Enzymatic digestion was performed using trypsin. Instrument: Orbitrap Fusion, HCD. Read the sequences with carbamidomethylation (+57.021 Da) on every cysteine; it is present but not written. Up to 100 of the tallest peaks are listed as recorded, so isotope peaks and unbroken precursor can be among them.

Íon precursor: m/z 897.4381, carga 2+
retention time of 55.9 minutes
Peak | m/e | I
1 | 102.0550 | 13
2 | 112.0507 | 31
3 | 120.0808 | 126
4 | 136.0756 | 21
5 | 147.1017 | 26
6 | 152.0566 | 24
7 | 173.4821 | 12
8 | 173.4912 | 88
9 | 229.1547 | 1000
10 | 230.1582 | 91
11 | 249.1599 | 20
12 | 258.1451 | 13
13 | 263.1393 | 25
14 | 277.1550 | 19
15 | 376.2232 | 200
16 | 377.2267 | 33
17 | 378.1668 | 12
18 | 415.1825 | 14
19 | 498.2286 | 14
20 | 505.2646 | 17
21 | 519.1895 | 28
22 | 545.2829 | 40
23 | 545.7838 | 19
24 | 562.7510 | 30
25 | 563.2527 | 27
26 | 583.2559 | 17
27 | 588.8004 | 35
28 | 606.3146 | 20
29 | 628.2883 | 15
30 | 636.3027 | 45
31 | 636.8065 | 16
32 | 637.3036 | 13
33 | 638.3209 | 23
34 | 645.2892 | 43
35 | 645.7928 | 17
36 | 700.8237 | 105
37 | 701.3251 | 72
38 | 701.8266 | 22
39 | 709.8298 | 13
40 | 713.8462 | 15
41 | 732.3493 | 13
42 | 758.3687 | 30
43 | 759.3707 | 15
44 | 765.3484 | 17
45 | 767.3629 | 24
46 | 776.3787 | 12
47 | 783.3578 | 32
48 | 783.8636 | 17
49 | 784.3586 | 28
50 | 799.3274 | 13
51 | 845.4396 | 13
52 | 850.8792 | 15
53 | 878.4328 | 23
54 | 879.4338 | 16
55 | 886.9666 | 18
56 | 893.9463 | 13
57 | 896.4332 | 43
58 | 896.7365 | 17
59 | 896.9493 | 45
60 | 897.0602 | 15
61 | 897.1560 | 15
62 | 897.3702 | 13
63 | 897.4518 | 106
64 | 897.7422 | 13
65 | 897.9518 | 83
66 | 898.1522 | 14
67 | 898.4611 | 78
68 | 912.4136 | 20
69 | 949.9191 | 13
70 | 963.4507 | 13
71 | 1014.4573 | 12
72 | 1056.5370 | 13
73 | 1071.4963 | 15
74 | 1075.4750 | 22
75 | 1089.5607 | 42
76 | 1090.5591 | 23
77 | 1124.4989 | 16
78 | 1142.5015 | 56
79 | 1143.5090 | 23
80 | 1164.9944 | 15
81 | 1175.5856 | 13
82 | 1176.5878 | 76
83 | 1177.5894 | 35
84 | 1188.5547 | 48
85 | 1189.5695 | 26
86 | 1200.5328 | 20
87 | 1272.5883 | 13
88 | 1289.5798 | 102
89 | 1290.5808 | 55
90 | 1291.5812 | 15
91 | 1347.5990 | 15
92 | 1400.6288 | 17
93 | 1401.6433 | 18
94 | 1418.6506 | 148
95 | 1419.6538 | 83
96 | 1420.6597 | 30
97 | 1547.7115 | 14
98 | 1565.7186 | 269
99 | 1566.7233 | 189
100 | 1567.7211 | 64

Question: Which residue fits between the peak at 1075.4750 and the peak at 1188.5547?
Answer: The spacing comes out at 113.0797. That corresponds to leucine or isoleucine (L/I), residue mass 113.0841.

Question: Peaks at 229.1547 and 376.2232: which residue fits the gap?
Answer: Delta = 147.0685; match: phenylalanine (F) (residue mass 147.0684).

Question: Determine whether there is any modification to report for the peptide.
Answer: None to report.

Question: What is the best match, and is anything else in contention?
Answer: YIPPCLDSELTEFPL
Chance of being right: 0.99

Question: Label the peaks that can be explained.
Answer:
229.1547 → y2
376.2232 → y3
505.2646 → y4
606.3146 → y5
277.1550 → b2
1075.4750 → b9
1188.5547 → b10
1418.6506 → b12
1565.7186 → b13
1400.6288 → b12-H2O
1547.7115 → b13-H2O
249.1599 → a2
378.1668 → int(TEF)
583.2559 → int(PPCLD)
102.0550 → immonium E
120.0808 → immonium F
136.0756 → immonium Y
230.1582 → y2 iso1
377.2267 → y3 iso1
1401.6433 → b12-H2O iso1
1419.6538 → b12 iso1
1420.6597 → b12 iso2
1566.7233 → b13 iso1
1567.7211 → b13 iso2